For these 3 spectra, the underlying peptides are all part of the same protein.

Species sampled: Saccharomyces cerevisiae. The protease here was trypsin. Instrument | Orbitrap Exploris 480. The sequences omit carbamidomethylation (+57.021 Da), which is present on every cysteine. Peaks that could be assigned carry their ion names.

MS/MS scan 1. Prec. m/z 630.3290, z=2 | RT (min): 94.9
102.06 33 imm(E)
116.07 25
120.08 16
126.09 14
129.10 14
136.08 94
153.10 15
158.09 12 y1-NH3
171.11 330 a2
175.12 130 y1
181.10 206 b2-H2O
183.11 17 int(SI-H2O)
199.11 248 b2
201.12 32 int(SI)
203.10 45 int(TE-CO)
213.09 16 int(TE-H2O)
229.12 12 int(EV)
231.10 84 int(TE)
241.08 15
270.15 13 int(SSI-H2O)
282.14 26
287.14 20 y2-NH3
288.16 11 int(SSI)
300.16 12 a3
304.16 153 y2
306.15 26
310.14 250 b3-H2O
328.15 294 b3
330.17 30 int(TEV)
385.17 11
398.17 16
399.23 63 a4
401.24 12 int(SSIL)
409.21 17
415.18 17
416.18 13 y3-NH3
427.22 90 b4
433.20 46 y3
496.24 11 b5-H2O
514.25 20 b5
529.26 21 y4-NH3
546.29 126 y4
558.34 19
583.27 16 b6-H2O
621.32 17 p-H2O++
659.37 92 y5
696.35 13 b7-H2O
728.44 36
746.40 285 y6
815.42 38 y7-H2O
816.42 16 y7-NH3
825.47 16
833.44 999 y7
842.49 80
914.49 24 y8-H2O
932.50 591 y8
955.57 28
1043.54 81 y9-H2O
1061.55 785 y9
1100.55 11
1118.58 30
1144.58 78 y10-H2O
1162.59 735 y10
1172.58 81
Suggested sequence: PTEVSSILEER
Match confidence: confident, 99%
Competing matches: none

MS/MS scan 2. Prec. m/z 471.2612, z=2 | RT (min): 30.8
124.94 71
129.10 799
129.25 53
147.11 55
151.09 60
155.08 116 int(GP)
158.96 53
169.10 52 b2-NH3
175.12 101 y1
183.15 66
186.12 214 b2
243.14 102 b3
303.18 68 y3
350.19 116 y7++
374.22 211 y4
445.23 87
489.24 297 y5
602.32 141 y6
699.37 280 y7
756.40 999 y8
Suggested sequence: GKGPIDAAGR
Match confidence: confident, 99%
Competing matches: none

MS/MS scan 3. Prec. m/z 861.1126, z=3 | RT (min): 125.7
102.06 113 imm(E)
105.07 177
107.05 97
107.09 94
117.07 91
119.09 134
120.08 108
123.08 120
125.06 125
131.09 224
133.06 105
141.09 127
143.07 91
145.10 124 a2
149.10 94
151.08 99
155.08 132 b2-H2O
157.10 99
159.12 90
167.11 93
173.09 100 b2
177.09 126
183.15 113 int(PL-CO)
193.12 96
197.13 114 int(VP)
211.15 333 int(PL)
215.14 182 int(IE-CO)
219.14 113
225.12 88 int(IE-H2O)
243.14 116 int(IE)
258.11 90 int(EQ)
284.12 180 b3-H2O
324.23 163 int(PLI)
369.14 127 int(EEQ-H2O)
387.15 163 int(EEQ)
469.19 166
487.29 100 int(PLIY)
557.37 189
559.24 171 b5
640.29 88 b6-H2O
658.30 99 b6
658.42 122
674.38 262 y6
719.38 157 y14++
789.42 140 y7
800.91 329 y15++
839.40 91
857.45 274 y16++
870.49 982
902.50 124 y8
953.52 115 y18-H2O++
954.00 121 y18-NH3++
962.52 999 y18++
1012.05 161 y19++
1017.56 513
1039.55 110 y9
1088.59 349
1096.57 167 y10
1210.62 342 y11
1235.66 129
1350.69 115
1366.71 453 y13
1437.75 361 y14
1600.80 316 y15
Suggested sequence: ATEEQVPLIYAGVNGHLDGIELSR
Match confidence: confident, 99%
Competing matches: none

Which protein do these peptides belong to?
ATP synthase subunit alpha, mitochondrial (ATP1, P07251).

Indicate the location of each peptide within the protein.
PTEVSSILEER (42-52), GKGPIDAAGR (154-163), ATEEQVPLIYAGVNGHLDGIELSR (474-497).

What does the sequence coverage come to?
Coverage = 45/545 residues = 8%.